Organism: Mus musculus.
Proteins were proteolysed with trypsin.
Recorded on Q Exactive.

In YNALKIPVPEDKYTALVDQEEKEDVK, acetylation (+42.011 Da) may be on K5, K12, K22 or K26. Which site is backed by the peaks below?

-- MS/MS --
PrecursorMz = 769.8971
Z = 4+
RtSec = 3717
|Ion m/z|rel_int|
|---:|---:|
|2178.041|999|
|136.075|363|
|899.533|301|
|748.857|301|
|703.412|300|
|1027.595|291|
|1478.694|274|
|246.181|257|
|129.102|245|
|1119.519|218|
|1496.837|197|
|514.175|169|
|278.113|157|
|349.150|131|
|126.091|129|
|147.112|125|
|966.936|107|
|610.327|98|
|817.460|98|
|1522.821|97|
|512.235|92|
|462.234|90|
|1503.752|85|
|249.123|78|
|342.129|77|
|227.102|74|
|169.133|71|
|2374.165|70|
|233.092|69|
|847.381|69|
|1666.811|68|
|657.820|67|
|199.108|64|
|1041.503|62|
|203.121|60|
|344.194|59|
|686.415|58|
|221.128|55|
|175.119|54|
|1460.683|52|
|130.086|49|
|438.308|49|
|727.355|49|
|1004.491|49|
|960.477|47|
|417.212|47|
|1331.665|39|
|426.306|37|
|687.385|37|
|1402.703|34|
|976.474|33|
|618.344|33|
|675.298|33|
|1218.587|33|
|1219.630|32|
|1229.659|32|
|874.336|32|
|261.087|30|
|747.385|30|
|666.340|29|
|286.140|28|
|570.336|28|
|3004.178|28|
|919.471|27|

Site: K12. Peptide: YNALKIPVPEDK(+42.01)YTALVDQEEKEDVK. The modification must be on K12, not on K5, to fit b6+ at 703.412, b8+ at 899.533 and y18+ at 2178.041. What is seen for y9+ at 1119.519, y13+ at 1503.752 and y14+ at 1666.811 fits K12 and does not fit K22. What is seen for y1+ at 147.112, y2+ at 246.181 and y9+ at 1119.519 fits K12 and does not fit K26.

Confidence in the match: 99%
Assigned peaks: y18+ at 2178.041 | Y immonium at 136.075 | b8+ at 899.533 | b6+ at 703.412 | y2+ at 246.181 | y1-H2O+ at 129.102 | y9+ at 1119.519 | b2+ at 278.113 | b3+ at 349.150 | K(ac)-NH3 immonium at 126.091 | y1+ at 147.112 | internal PEDK(+42.01) at 512.235 | b4+ at 462.234 | y13+ at 1503.752 | internal PED at 342.129 | internal PE at 227.102 | y20+ at 2374.165 | y14+ at 1666.811 | y11-NH3++ at 657.820 | internal PE-CO at 199.108 | y1-NH3+ at 130.086 | internal KIPV at 438.308 | y8+ at 1004.491 | y11+ at 1331.665 | internal ALKI at 426.306 | y12+ at 1402.703 | y16++ at 976.474 | y5+ at 618.344 | internal PEDK(+42.01)Y at 675.298 | y10+ at 1218.587 | b2-NH3+ at 261.087 | y6+ at 747.385 | y11++ at 666.340 | internal DK(+42.01) at 286.140